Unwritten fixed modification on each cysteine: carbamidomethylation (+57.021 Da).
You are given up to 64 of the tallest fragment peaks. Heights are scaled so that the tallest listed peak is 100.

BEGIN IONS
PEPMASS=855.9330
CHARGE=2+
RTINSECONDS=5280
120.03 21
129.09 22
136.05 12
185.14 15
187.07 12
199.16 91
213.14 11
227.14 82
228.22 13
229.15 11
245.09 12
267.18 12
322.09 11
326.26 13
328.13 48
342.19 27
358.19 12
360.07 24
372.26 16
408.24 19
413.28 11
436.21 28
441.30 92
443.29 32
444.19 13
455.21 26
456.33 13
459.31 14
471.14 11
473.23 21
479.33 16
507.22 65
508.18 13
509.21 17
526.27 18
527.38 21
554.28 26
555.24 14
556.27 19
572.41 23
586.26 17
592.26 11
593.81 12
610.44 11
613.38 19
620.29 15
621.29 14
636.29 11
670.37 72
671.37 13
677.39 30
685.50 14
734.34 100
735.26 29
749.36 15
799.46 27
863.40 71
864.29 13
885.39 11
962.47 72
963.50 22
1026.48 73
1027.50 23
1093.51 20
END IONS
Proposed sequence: LIVDLMYEGGIANM(+15.99)R
Confidence in the match: 99%
Modified residues: oxidation on M14 | Elemental formula: C74H123N19O23S2 | Mass error: +2.0 ppm | Backbone bonds with an ion: 13 of 14 | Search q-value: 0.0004 | Precursor neutral mass: 1709.851 Da | Stretches of unproven order: M14-R15
Identified fragments:
734.34  y7
441.30  b4
199.16  a2
227.14  b2
1026.48  y9
863.40  y8
507.22  y4
677.39  y6
735.26  y7 isotope
436.21  y3
799.46  y14^2
554.28  b5
1027.50  y9 isotope
526.27  a5
620.29  y5
685.50  b6
508.18  y4 isotope
864.29  y8 isotope
326.26  b3
136.05  immonium Y
413.28  a4
322.09  y2

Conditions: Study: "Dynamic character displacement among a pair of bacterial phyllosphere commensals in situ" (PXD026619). Species listed for the study: Rhizobium sp. Leaf68 and Sphingomonas sp. Leaf257. For digestion, trypsin was used. The fragmentation method was HCD, and the measurements were made on Orbitrap Fusion. Fragment m/z values are accurate only to about 0.5.